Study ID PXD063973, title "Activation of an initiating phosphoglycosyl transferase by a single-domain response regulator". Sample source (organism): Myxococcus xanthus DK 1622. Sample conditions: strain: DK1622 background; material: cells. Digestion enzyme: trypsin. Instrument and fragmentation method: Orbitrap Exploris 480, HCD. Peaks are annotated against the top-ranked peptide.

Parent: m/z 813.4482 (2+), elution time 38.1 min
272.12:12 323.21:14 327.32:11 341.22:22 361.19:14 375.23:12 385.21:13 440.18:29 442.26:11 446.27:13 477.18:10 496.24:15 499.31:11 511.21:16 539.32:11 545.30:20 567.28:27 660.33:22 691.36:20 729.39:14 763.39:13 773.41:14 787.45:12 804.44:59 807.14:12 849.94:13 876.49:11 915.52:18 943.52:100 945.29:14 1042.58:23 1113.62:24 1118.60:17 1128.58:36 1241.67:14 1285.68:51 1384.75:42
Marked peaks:
272.12: int VGD
323.21: b3-H2O
341.22: b3
361.19: y3
385.21: int LVGD
496.24: b5-NH3
545.30: y5
567.28: b6-NH3
660.33: y6
773.41: y7
804.44: prec-H2O(2+)
943.52: y9
1042.58: y10
1113.62: y11
1285.68: y13
1384.75: y14
Peptide candidates: {"QLVGDAVGLLDALGER": 0.99}
PTMs: none
Share of listed intensity explained: 60%
Cleavages seen: 9 of 15